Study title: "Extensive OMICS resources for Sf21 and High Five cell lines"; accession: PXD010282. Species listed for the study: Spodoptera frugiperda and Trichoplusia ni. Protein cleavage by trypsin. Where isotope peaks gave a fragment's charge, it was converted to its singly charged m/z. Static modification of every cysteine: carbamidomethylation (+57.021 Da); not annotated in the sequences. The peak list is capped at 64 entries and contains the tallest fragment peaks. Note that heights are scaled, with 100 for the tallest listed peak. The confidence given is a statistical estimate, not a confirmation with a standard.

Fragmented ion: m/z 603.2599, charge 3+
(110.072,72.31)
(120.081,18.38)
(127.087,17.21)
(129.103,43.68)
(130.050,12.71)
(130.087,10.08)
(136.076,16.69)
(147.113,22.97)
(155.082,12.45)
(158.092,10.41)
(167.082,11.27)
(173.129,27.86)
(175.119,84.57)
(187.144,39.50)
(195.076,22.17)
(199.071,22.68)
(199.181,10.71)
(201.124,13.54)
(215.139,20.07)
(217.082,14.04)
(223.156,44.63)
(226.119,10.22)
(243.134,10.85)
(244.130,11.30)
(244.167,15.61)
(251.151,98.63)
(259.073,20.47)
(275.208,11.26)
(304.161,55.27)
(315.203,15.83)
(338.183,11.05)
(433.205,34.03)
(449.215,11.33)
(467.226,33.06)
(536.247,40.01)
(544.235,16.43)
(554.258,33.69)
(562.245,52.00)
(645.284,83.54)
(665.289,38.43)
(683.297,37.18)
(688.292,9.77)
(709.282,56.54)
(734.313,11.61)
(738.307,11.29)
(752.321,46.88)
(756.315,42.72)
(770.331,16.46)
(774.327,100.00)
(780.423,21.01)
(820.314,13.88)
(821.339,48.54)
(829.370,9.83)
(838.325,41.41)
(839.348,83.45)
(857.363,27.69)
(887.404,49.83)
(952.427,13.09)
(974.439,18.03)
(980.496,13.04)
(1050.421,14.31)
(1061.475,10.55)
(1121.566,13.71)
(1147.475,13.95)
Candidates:
* HLSESESSLEM(+15.99)EEER (prob. 99%)
Modified residues: oxidation on M11
Elemental formula: C71H114N20O33S
Cleavages seen: 13 of 14
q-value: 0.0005
Order taken from the database: H1-L2
Ion assignments: 110.072: immonium H, 158.092: y1-NH3, 173.129: int(LS-CO), 175.119: y1, 199.071: int(SE-H2O), 201.124: int(LS), 215.139: int(LE-CO), 217.082: int(SE), 223.156: a2, 243.134: int(LE), 251.151: b2, 304.161: y2, 338.183: b3, 433.205: y3, 449.215: b4-H2O, 467.226: b4, 536.247: b5-H2O, 544.235: y4-H2O, 554.258: b5, 562.245: y4, 645.284: y5-CH4SO, 665.289: b6-H2O, 683.297: b6, 688.292: b12^2, 709.282: y5, 752.321: b7-H2O, 770.331: b7, 774.327: y6-CH4SO, 820.314: y6-H2O, 829.370: a8, 838.325: y6, 839.348: b8-H2O, 857.363: b8, 974.439: y8-CH4SO, 1061.475: y9-CH4SO